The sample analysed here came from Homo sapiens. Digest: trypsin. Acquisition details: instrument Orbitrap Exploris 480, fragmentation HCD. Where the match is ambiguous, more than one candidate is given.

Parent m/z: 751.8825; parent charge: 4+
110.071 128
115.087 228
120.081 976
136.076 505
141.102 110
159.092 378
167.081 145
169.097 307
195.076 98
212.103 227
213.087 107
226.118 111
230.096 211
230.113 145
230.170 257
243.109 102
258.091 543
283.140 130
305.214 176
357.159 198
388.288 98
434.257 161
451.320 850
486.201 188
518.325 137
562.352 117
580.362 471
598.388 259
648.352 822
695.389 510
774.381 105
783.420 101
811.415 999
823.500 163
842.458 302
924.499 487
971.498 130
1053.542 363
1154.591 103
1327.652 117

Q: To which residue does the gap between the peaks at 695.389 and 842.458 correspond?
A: The peaks are 147.069 apart, matching phenylalanine (F) with residue mass 147.068.

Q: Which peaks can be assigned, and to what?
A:
451.320 y1
580.362 y2
695.389 y3
842.458 y4
971.498 y5
1327.652 y8
434.257 b1
648.352 b3
811.415 b4
924.499 b5
1053.542 b6
1154.591 b7
562.352 y2-18
783.420 a4
141.102 internal PA-28
169.097 internal PA
212.103 internal NP
230.096 internal PC(cam)-28
230.113 internal TQ
243.109 internal QN
258.091 internal PC(cam)
283.140 internal NPA
357.159 internal PC(cam)V
486.201 internal PC(cam)VE
120.081 immonium F
136.076 immonium Y
305.214 intact tag

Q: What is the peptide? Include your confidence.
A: (tmtpro)-EVDYLETQNPALPC(cam)VEFDEK(tmtpro) (very high)